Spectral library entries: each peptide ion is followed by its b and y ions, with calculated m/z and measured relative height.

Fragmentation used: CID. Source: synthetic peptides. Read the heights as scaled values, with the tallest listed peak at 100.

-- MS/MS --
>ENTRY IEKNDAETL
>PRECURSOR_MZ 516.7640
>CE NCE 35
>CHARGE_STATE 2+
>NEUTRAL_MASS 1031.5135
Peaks
mz 233.150 | intensity 55 | annotation y2
mz 243.134 | intensity 37 | annotation b2
mz 243.140 | intensity 37 | annotation b4(2+)
mz 336.172 | intensity 1 | annotation b6(2+)
mz 362.192 | intensity 6 | annotation y3
mz 371.229 | intensity 4 | annotation b3
mz 400.693 | intensity 4 | annotation b7(2+)
mz 433.229 | intensity 20 | annotation y4
mz 451.217 | intensity 90 | annotation b8(2+)
mz 485.272 | intensity 15 | annotation b4
mz 548.256 | intensity 2 | annotation y5
mz 600.299 | intensity 14 | annotation b5
mz 662.299 | intensity 6 | annotation y6
mz 671.336 | intensity 15 | annotation b6
mz 790.394 | intensity 100 | annotation y7
mz 800.378 | intensity 99 | annotation b7
mz 901.426 | intensity 18 | annotation b8
mz 919.437 | intensity 16 | annotation y8

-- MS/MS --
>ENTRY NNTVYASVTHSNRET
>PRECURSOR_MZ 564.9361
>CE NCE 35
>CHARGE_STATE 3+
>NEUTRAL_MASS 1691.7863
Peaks
mz 203.108 | intensity 1 | annotation y3(2+)
mz 229.093 | intensity 12 | annotation b2
mz 249.108 | intensity 1 | annotation y2
mz 260.130 | intensity 1 | annotation y4(2+)
mz 330.141 | intensity 6 | annotation b3
mz 372.175 | intensity 2 | annotation y6(2+)
mz 405.209 | intensity 1 | annotation y3
mz 422.699 | intensity 2 | annotation y7(2+)
mz 429.209 | intensity 4 | annotation b4
mz 472.233 | intensity 3 | annotation y8(2+)
mz 515.749 | intensity 11 | annotation y9(2+)
mz 544.262 | intensity 5 | annotation b10(2+)
mz 551.268 | intensity 12 | annotation y10(2+)
mz 592.273 | intensity 1 | annotation b5
mz 606.284 | intensity 3 | annotation y5
mz 632.799 | intensity 64 | annotation y11(2+)
mz 644.799 | intensity 1 | annotation b12(2+)
mz 663.310 | intensity 1 | annotation b6
mz 682.334 | intensity 98 | annotation y12(2+)
mz 722.850 | intensity 1 | annotation b13(2+)
mz 732.857 | intensity 100 | annotation y13(2+)
mz 743.343 | intensity 2 | annotation y6
mz 787.371 | intensity 6 | annotation b14(2+)
mz 789.879 | intensity 5 | annotation y14(2+)
mz 844.391 | intensity 2 | annotation y7
mz 849.410 | intensity 1 | annotation b8
mz 943.459 | intensity 1 | annotation y8
mz 950.458 | intensity 1 | annotation b9
mz 1030.491 | intensity 1 | annotation y9
mz 1101.528 | intensity 1 | annotation y10
mz 1264.592 | intensity 1 | annotation y11

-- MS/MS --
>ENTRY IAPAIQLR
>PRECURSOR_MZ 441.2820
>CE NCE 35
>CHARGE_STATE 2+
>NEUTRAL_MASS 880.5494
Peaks
mz 175.119 | intensity 1 | annotation y1
mz 185.128 | intensity 3 | annotation b2
mz 282.181 | intensity 1 | annotation b3
mz 288.203 | intensity 1 | annotation y2
mz 300.695 | intensity 1 | annotation y5(2+)
mz 349.221 | intensity 100 | annotation y6(2+)
mz 353.218 | intensity 1 | annotation b4
mz 384.740 | intensity 1 | annotation y7(2+)
mz 416.262 | intensity 1 | annotation y3
mz 466.302 | intensity 1 | annotation b5
mz 529.346 | intensity 1 | annotation y4
mz 594.361 | intensity 1 | annotation b6
mz 600.383 | intensity 1 | annotation y5
mz 697.436 | intensity 12 | annotation y6
mz 707.445 | intensity 1 | annotation b7
mz 768.473 | intensity 1 | annotation y7

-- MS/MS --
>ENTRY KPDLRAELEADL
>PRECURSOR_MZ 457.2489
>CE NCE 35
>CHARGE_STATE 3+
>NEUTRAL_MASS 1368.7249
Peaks
mz 132.102 | intensity 1 | annotation y1
mz 171.095 | intensity 1 | annotation b3(2+)
mz 226.155 | intensity 1 | annotation b2
mz 247.129 | intensity 2 | annotation y2
mz 318.166 | intensity 1 | annotation y3
mz 341.182 | intensity 1 | annotation b3
mz 341.206 | intensity 1 | annotation b6(2+)
mz 405.727 | intensity 1 | annotation b7(2+)
mz 462.269 | intensity 1 | annotation b8(2+)
mz 515.282 | intensity 1 | annotation y9(2+)
mz 526.790 | intensity 7 | annotation b9(2+)
mz 560.293 | intensity 1 | annotation y5
mz 562.309 | intensity 8 | annotation b10(2+)
mz 619.822 | intensity 100 | annotation b11(2+)
mz 681.404 | intensity 1 | annotation b6
mz 1238.638 | intensity 1 | annotation b11

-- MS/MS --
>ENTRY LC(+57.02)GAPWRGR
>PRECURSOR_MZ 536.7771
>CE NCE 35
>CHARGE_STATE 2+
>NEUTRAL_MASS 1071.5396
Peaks
mz 175.119 | intensity 20 | annotation y1
mz 232.140 | intensity 28 | annotation y2
mz 274.122 | intensity 40 | annotation b2
mz 331.143 | intensity 68 | annotation b3
mz 336.190 | intensity 59 | annotation y5(2+)
mz 371.709 | intensity 36 | annotation y6(2+)
mz 388.242 | intensity 7 | annotation y3
mz 400.220 | intensity 100 | annotation y7(2+)
mz 402.181 | intensity 29 | annotation b4
mz 421.211 | intensity 4 | annotation b7(2+)
mz 480.235 | intensity 96 | annotation y8(2+)
mz 499.233 | intensity 16 | annotation b5
mz 574.321 | intensity 10 | annotation y4
mz 671.374 | intensity 72 | annotation y5
mz 685.313 | intensity 9 | annotation b6
mz 742.411 | intensity 11 | annotation y6
mz 799.432 | intensity 49 | annotation y7
mz 841.414 | intensity 28 | annotation b7
mz 898.435 | intensity 40 | annotation b8
mz 959.463 | intensity 4 | annotation y8

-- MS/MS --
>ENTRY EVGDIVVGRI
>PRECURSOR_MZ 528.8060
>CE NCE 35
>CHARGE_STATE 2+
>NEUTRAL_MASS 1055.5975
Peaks
mz 229.118 | intensity 7 | annotation b2
mz 272.184 | intensity 1 | annotation y5(2+)
mz 286.140 | intensity 1 | annotation b3
mz 288.203 | intensity 4 | annotation y2
mz 345.224 | intensity 95 | annotation y3
mz 386.240 | intensity 1 | annotation y7(2+)
mz 401.167 | intensity 4 | annotation b4
mz 414.751 | intensity 2 | annotation y8(2+)
mz 444.293 | intensity 100 | annotation y4
mz 463.259 | intensity 30 | annotation b9(2+)
mz 514.251 | intensity 19 | annotation b5
mz 543.361 | intensity 85 | annotation y5
mz 613.319 | intensity 13 | annotation b6
mz 656.445 | intensity 18 | annotation y6
mz 712.388 | intensity 13 | annotation b7
mz 769.409 | intensity 1 | annotation b8
mz 771.472 | intensity 2 | annotation y7
mz 828.494 | intensity 25 | annotation y8
mz 925.510 | intensity 3 | annotation b9
mz 927.562 | intensity 1 | annotation y9

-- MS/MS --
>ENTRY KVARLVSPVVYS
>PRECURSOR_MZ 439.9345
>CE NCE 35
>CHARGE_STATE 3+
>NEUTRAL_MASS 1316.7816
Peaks
mz 228.158 | intensity 1 | annotation b4(2+)
mz 228.171 | intensity 1 | annotation b2
mz 269.113 | intensity 16 | annotation y2
mz 284.700 | intensity 1 | annotation b5(2+)
mz 334.234 | intensity 1 | annotation b6(2+)
mz 368.182 | intensity 1 | annotation y3
mz 377.750 | intensity 1 | annotation b7(2+)
mz 426.277 | intensity 1 | annotation b8(2+)
mz 455.309 | intensity 1 | annotation b4
mz 467.250 | intensity 2 | annotation y4
mz 475.811 | intensity 18 | annotation b9(2+)
mz 510.298 | intensity 1 | annotation y9(2+)
mz 525.345 | intensity 100 | annotation b10(2+)
mz 564.303 | intensity 1 | annotation y5
mz 568.393 | intensity 1 | annotation b5
mz 595.351 | intensity 1 | annotation y11(2+)
mz 606.877 | intensity 3 | annotation b11(2+)
mz 651.335 | intensity 1 | annotation y6
mz 667.461 | intensity 1 | annotation b6
mz 750.403 | intensity 1 | annotation y7
mz 754.493 | intensity 1 | annotation b7
mz 851.546 | intensity 1 | annotation b8
mz 950.615 | intensity 1 | annotation b9
mz 1049.683 | intensity 1 | annotation b10